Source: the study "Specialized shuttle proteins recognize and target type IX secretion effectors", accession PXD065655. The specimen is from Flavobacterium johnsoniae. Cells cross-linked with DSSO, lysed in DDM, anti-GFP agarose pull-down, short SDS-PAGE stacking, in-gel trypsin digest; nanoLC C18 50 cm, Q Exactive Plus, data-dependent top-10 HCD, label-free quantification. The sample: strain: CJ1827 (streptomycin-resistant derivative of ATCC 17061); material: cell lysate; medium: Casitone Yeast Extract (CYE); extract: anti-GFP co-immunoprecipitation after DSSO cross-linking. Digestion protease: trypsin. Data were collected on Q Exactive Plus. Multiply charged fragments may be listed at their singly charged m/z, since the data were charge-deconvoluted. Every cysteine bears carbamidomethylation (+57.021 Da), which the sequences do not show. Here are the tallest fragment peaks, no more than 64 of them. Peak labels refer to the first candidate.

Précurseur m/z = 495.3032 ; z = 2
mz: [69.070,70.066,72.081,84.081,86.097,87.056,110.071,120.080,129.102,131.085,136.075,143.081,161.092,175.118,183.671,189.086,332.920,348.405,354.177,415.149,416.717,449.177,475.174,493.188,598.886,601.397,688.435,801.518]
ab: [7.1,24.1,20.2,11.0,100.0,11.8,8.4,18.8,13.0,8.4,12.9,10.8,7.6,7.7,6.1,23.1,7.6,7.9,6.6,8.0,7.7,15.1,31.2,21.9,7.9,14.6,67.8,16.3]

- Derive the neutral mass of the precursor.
  The expression (m/z − 1.00728) × 2 evaluates to 988.592 Da.

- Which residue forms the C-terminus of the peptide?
  Arginine, symbol R.

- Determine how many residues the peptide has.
  A total of 9 residues.

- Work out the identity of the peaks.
  175.118 [y1], 601.397 [y5], 688.435 [y6], 801.518 [y7], 189.086 [b2], 161.092 [a2], 86.097 [imm(L/I)]

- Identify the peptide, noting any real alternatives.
  #1 STISSLLLR: 99%

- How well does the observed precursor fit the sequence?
  A theoretical m/z of 495.3031 puts the error at +0.2 ppm.